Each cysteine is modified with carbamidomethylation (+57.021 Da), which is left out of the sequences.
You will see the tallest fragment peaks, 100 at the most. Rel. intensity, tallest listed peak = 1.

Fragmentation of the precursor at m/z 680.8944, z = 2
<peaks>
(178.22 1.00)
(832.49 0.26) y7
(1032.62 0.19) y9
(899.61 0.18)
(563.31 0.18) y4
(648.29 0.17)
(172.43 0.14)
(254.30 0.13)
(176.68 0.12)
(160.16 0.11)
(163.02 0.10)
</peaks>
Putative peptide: LSQSLGLVSK[GG]SK
Reliability: probable
Also possible: LSQSLGLVSKSK[GG] (outside chance)
Precursor mass error: +1.5 ppm
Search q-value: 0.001
Measured neutral mass: 1359.774 Da
Residues the ladder does not order: L1-Q3, S4-L5, G6-V8, S9-K12

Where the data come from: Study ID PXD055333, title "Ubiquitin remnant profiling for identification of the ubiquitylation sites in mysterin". The biological material was derived from Homo sapiens. Sample conditions: strain: HEK293T; material: cells; genotype: mysterin RING finger mutant (H4014N) overexpression; extract: K-ε-GG ubiquitin remnant peptide enrichment. Cleavage enzyme: trypsin. MS/MS on Orbitrap Fusion Lumos, fragmentation by HCD.